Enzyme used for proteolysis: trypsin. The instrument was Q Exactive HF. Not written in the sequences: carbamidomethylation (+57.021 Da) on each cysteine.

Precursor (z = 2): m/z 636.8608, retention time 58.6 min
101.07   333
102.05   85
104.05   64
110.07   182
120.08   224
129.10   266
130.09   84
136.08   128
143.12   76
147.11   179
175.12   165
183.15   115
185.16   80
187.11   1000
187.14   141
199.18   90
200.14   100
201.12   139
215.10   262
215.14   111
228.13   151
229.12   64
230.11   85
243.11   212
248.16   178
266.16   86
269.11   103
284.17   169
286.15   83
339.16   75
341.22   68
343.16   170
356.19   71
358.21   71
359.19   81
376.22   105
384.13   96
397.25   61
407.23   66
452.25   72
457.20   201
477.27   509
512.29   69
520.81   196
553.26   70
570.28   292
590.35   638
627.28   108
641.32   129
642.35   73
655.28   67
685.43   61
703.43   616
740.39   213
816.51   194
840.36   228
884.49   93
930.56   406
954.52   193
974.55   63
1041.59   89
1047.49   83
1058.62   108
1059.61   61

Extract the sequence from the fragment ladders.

The precursor ion (m/z 636.8608, charge 2+) has a neutral mass of 1271.707 Da.

y ladder, starting at 19.018 for water plus a proton, read from the C-terminus:
y1 147.11: +128.09 = K
y2 248.16: +101.05 = T
y3 376.22: +128.06 = Q
y4 477.27: +101.05 = T
y5 590.35: +113.08 = L/I
y6 703.43: +113.08 = L/I
y7 816.51: +113.08 = L/I
y8 930.56: +114.05 = N
y9 1058.62: +128.06 = Q
End of the y ladder to MH+: 214.09 = a gap, perhaps D + V

b series (read from the N-terminus; start 1.007, a proton):
b2 215.10: +214.09 = a gap, perhaps D + V
b3 343.16: +128.06 = Q
b4 457.20: +114.04 = N
b5 570.28: +113.08 = L/I

Putting the steps together: <214.09>QNLLLTQTK. This is not a full sequence. L stands for leucine or isoleucine, which have the same mass.

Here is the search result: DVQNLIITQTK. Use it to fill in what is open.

214.09 Da is DV, whose residues add up to 214.095.
Its calculated mass is 1271.709 Da, and the precursor gives 1271.707.

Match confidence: secure
Explained peaks:
  101.07 imm Q
  129.10 y1-H2O
  130.09 y1-NH3
  147.11 y1
  187.11 a2
  187.14 int. IT-CO
  200.14 int. VQ-CO
  215.10 b2
  215.14 int. IT
  228.13 int. VQ
  230.11 int. TQ
  243.11 int. QN
  248.16 y2
  341.22 int. NLI
  343.16 b3
  356.19 int. QNL
  358.21 y3-H2O
  359.19 y3-NH3
  376.22 y3
  457.20 b4
  477.27 y4
  520.81 y9-H2O 2+
  553.26 b5-NH3
  570.28 b5
  590.35 y5
  685.43 y6-H2O
  703.43 y6
  816.51 y7
  930.56 y8
  1041.59 y9-NH3
  1058.62 y9
Looks chimeric with: MHDISAQGITLVEDIHK/3 at m/z 636.33, with b2 269.11, y2 284.17, b3 384.13, y3 397.25, y5 641.32, b6 655.28, y6 740.39, b8 840.36, y8 954.52